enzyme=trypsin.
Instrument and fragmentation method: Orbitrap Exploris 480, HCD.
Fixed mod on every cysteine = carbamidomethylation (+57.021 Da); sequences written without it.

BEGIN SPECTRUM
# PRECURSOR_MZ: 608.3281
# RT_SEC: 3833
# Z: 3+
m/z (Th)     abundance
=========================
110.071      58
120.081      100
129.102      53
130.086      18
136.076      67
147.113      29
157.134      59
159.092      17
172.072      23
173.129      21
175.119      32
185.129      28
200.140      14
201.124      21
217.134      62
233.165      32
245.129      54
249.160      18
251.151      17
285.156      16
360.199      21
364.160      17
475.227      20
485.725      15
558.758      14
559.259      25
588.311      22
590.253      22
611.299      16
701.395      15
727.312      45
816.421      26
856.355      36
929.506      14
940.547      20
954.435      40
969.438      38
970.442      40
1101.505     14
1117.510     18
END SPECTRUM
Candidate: ALAAGVHMINDVWGLQK (confidence 0.60)
What each peak is:
ion	m/z
imm(H)	110.071
y1-18	129.102
y1-17	130.086
y1	147.113
a2	157.134
imm(W)	159.092
b2	185.129